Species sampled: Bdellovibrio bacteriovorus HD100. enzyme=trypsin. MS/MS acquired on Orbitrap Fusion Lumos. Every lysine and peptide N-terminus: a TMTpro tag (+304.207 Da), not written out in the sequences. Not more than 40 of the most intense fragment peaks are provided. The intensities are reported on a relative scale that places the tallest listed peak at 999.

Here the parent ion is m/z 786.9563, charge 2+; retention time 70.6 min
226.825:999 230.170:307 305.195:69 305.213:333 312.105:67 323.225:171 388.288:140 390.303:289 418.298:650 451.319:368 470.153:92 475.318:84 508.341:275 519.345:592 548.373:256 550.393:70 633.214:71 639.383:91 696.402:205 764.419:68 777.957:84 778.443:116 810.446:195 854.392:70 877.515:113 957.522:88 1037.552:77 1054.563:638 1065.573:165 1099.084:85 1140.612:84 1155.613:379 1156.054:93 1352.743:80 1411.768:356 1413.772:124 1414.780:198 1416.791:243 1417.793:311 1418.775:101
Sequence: ITPFNGMGK 0.99
Formula: C59[13C]14H119N13[15N]4O18S; Precursor error: -0.7 ppm; Share of listed intensity explained: 53%; Bond coverage: 8 of 8; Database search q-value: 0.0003; Species: Bdellovibrio bacteriovorus; Precursor neutral mass: 1571.898 Da; Order taken from the database: none
Marked peaks: 451.319 (y1); 508.341 (y2); 639.383 (y3); 696.402 (y4); 810.446 (y5); 957.522 (y6); 1054.563 (y7); 1155.613 (y8); 418.298 (b1); 519.345 (b2); 877.515 (b5); 1065.573 (b7); 1037.552 (y7-17); 390.303 (a1); 777.957 (precursor-18^2); 778.443 (precursor-17^2); 305.213 (cleaved tag)